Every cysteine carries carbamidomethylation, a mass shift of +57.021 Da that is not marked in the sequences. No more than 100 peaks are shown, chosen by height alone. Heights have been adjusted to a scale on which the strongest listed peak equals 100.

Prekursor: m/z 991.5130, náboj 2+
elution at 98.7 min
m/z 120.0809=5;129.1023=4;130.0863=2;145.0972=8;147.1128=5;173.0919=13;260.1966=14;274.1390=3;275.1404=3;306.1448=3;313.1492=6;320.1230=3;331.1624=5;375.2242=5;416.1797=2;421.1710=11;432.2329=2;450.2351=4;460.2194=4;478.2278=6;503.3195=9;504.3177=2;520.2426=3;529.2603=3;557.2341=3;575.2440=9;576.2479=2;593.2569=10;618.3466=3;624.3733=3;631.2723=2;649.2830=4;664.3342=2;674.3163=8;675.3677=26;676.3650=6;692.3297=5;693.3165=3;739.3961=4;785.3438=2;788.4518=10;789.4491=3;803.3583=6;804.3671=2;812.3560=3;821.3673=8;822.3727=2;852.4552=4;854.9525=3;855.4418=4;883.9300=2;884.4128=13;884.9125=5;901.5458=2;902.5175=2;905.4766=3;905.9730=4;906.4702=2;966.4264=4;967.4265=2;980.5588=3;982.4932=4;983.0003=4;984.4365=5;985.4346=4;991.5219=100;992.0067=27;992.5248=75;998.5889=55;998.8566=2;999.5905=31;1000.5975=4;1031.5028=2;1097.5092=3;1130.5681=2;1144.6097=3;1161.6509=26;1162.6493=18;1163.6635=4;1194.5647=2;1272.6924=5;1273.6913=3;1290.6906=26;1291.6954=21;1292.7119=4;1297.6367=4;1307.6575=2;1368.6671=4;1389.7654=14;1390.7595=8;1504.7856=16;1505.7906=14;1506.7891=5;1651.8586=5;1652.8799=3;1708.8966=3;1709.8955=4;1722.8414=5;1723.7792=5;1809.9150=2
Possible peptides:
1) TATGFDVEYPLIGDKDLK (0.99)
PTMs: none
Elemental formula: C90H140N20O30
Precursor error: +3.5 ppm
Matched intensity: 63%
Backbone bonds with an ion: 16 of 17
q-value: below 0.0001
Peak labels:
| m/z | ion |
|---|---|
| 120.0809 | imm. F |
| 129.1023 | y1-H2O |
| 130.0863 | y1-NH3 |
| 145.0972 | a2 |
| 147.1128 | y1 |
| 173.0919 | b2 |
| 260.1966 | y2 |
| 274.1390 | b3 |
| 306.1448 | int. TGF |
| 313.1492 | b4-H2O |
| 320.1230 | int. GFD |
| 331.1624 | b4 |
| 375.2242 | y3 |
| 416.1797 | int. GDKD |
| 421.1710 | int. TGFD |
| 450.2351 | a5 |
| 460.2194 | b5-H2O |
| 478.2278 | b5 |
| 503.3195 | y4 |
| 575.2440 | b6-H2O |
| 576.2479 | b6-H2O isotope |
| 593.2569 | b6 |
| 618.3466 | y5 |
| 624.3733 | int. PLIGDK |
| 664.3342 | a7 |
| 674.3163 | b7-H2O |
| 675.3677 | y6 |
| 676.3650 | y6 isotope |
| 692.3297 | b7 |
| 788.4518 | y7 |
| 789.4491 | y7 isotope |
| 803.3583 | b8-H2O |
| 804.3671 | b8-H2O isotope |
| 821.3673 | b8 |
| 822.3727 | b8 isotope |
| 854.9525 | y15 2+ |
| 901.5458 | y8 |
| 905.4766 | y16 2+ |
| 905.9730 | y16 2+ isotope |
| 906.4702 | y16 2+ 2nd isotope |
| 966.4264 | b9-H2O |
| 967.4265 | b9-H2O isotope |
| 982.4932 | p-H2O 2+ |
| 983.0003 | p-H2O 2+ isotope |
| 984.4365 | b9 |
| 985.4346 | b9 isotope |
| 998.5889 | y9 |
| 999.5905 | y9 isotope |
| 1000.5975 | y9 2nd isotope |
| 1144.6097 | y10-NH3 |
| 1161.6509 | y10 |
| 1162.6493 | y10 isotope |
| 1194.5647 | b11 |
| 1272.6924 | y11-H2O |
| 1273.6913 | y11-H2O isotope |
| 1290.6906 | y11 |
| 1291.6954 | y11 isotope |
| 1307.6575 | b12 |
| 1389.7654 | y12 |
| 1390.7595 | y12 isotope |
| 1504.7856 | y13 |
| 1505.7906 | y13 isotope |
| 1506.7891 | y13 2nd isotope |
| 1651.8586 | y14 |
| 1708.8966 | y15 |
| 1709.8955 | y15 isotope |
| 1722.8414 | b16 |
| 1809.9150 | y16 |

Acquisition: Digestion of the proteins employed trypsin. Instrument: Orbitrap Exploris 480, HCD.